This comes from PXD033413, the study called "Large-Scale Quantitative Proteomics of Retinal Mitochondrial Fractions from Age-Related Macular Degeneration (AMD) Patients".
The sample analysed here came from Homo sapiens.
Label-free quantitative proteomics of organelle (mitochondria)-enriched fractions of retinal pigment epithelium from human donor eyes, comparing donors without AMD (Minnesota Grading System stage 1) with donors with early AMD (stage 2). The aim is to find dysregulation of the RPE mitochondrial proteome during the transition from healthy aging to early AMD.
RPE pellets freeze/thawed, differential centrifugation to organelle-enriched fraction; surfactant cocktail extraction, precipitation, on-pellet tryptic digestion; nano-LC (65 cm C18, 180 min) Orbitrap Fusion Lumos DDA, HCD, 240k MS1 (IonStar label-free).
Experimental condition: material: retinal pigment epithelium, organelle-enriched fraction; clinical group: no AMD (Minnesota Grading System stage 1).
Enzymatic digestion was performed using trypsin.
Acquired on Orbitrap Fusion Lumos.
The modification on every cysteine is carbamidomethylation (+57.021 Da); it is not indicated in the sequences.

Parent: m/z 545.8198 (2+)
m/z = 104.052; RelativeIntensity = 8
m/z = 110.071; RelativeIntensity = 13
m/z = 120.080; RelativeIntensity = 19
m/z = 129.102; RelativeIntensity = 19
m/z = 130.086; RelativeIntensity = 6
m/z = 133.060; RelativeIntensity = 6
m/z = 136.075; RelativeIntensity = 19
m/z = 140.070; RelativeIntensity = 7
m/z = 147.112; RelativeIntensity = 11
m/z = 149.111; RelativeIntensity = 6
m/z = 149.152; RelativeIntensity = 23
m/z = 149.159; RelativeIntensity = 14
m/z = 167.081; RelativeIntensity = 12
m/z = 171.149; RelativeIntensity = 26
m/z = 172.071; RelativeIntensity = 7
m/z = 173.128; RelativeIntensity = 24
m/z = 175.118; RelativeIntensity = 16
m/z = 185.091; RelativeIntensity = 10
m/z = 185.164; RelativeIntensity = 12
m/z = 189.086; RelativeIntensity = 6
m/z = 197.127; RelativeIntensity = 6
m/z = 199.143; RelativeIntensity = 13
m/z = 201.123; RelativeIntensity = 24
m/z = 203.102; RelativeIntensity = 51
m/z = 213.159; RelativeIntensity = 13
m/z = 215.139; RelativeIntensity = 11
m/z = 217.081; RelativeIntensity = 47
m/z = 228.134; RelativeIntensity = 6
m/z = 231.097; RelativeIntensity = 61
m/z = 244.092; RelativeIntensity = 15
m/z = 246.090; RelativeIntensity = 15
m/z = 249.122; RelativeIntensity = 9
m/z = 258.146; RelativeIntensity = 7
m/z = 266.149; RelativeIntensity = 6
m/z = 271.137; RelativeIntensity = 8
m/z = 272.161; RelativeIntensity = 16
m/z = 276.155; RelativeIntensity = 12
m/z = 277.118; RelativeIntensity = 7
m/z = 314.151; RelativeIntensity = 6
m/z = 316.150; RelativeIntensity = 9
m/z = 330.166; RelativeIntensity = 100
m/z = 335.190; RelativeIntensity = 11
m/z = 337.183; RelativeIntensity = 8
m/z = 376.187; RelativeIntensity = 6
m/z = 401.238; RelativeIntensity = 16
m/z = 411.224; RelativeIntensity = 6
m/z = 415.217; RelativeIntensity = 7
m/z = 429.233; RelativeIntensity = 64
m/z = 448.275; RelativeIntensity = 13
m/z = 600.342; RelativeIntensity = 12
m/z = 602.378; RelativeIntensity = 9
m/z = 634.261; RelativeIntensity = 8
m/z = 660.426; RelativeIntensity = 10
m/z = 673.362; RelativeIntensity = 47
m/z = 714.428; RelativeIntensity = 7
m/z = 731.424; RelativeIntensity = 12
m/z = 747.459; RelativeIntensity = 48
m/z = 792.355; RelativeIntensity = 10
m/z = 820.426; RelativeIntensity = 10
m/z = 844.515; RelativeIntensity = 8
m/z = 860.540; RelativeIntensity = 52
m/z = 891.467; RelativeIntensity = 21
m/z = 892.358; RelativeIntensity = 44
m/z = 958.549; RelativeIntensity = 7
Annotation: 147.11 (y1); 335.19 (y3); 448.28 (y4); 660.43 (y6); 747.46 (y7); 860.54 (y8); 231.10 (b2); 129.10 (y1-H2O); 130.09 (y1-NH3); 203.10 (a2); 330.17 (int EIS); 401.24 (int VLTS)
Matches:
1) TEISLVLTSK - 99%
Modifications: none | Formula: C48H87N11O17 | Precursor error: -2.8 ppm | Matched intensity: 35% | Bond coverage: 6 of 9 | Taxon: Homo sapiens | Order not fixed by the main ion series: T1-E2, L5-V6, T8-S9